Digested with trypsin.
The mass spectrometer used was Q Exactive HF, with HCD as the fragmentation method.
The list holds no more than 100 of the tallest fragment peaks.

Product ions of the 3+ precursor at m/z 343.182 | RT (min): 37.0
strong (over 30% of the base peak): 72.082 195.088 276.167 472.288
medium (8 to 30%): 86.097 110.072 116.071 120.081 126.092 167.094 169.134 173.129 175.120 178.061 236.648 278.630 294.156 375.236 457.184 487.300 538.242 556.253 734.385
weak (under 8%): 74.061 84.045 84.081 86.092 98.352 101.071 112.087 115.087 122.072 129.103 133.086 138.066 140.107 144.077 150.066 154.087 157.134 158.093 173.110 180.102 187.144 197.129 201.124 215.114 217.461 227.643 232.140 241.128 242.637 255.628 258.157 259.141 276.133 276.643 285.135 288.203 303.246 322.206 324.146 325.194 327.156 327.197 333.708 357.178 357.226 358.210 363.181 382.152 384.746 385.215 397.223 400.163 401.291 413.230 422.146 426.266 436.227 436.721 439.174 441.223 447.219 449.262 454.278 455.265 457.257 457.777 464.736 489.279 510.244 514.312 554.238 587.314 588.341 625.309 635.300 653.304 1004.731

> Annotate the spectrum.
175.120 y1; 276.167 y2; 375.236 y3; 472.288 y4; 236.648 y4 2+; 587.314 y5; 734.385 y6; 436.227 y7 2+; 464.736 y8 2+; 294.156 b3; 441.223 b4; 556.253 b5; 278.630 b5 2+; 653.304 b6; 327.156 b6 2+; 158.093 y1-NH3; 258.157 y2-H2O; 259.141 y2-NH3; 357.226 y3-H2O; 358.210 y3-NH3; 454.278 y4-H2O; 455.265 y4-NH3; 227.643 y4-H2O 2+; 538.242 b5-H2O; 635.300 b6-H2O; 129.103 a2; 413.230 a4; 625.309 a6; 167.094 GH-CO internal; 169.134 PV-CO internal; 173.129 VT-CO internal; 195.088 GH internal; 197.129 PV internal; 201.124 VT internal; 285.135 HF internal; 400.163 HFD internal; 457.184 GHFD internal; 72.082 Imm-V; 74.061 Imm-T; 110.072 Imm-H; 112.087 Imm-R-NH3; 120.081 Imm-F

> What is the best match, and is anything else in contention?
VGHFDPVTR (99%)

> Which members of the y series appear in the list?
y1, y2, y3, y4, y5, y6, y7 and y8.

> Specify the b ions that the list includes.
b3, b4, b5 and b6.

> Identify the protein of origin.
E3 ubiquitin-protein ligase CHIP (STUB1, Q9UNE7), residues 264 to 272.